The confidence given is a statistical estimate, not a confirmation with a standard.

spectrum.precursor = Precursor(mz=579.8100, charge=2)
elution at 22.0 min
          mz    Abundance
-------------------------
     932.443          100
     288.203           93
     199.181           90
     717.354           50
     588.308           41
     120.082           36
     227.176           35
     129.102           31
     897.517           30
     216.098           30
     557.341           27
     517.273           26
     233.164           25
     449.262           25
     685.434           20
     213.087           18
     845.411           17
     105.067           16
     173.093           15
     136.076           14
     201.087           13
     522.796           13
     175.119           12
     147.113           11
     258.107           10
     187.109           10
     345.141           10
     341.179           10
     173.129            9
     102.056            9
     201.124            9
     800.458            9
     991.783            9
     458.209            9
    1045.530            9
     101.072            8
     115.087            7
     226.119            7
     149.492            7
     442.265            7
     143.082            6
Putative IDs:
1. LLSQEAGGDLR	0.99
Modified residues: none
Formula: C48H83N15O18
Monoisotopic mass: 1157.6041 Da
Protein match: Integrin alpha-3 (ITGA3, P26006)
Neutral mass: 1157.605 Da
Peptide ends: one end was not made by the enzyme
Residues whose order the peaks leave open: G7-D9
Peak assignments: 101.072 immonium Q | 102.056 immonium E | 173.093 internal EA-CO | 173.129 internal LS-CO | 175.119 y1 | 199.181 a2 | 201.087 internal EA | 201.124 internal LS | 216.098 internal SQ | 227.176 b2 | 258.107 internal QE | 288.203 y2 | 345.141 internal SQE | 442.265 b4 | 458.209 y9-NH3^2+ | 517.273 y5 | 588.308 y6 | 717.354 y7 | 845.411 y8 | 932.443 y9 | 1045.530 y10

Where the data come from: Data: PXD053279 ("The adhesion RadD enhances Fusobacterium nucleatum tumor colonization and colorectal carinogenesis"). Sample from Homo sapiens. Sample conditions: strain: HCT116 (prey membrane proteins); material: streptavidin pull-down eluate; genotype: wild type F. nucleatum bait; treatment: bait: biotinylated F. nucleatum membrane proteins. Digestion was done with trypsin. Instrument = Q Exactive HF; fragmentation = HCD.